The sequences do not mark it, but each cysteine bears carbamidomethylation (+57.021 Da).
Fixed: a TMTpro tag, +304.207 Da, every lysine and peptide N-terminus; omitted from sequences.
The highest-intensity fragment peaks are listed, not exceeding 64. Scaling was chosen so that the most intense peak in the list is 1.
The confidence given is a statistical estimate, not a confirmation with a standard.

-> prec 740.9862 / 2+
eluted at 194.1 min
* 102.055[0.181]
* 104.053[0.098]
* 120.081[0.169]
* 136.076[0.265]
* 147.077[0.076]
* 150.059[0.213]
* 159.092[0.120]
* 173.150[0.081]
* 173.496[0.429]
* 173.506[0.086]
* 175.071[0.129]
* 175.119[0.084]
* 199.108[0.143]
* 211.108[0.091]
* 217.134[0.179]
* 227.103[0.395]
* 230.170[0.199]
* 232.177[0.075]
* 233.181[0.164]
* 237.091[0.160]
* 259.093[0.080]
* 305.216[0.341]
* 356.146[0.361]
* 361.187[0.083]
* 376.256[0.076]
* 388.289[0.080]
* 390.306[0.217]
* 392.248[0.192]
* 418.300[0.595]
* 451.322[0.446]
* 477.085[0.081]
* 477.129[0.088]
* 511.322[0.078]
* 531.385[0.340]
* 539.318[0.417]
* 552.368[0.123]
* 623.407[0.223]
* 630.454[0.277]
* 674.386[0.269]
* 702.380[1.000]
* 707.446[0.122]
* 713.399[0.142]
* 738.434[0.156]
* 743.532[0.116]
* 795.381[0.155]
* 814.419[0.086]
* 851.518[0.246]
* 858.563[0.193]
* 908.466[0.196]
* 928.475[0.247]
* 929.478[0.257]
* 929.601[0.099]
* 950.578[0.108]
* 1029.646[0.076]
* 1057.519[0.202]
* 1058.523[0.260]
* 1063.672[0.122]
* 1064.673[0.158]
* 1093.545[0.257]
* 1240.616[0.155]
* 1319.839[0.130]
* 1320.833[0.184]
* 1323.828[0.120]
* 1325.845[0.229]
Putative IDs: {"LLVLDATK": "confident, 99%"}
Mods: only the fixed ones
Molecular formula: C56[13C]14H123N11[15N]4O18
Calculated monoisotopic mass: 1479.9522 Da
Share of listed intensity explained: 29%
Cleavages seen: 7 of 7
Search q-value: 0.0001
Labelled peaks: y1 = 451.322 | y2 = 552.368 | y3 = 623.407 | y4 = 738.434 | y5 = 851.518 | y7 = 1063.672 | b1 = 418.300 | b2 = 531.385 | b3 = 630.454 | b4 = 743.532 | b5 = 858.563 | b6 = 929.601 | a1 = 390.306 | intact tag = 305.216 | y7 isotope = 1064.673

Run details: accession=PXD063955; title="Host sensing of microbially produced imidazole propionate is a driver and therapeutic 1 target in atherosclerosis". Sample: Mus musculus. The peptides come from proteins digested with trypsin. Recorded with HCD fragmentation (instrument: Orbitrap Fusion).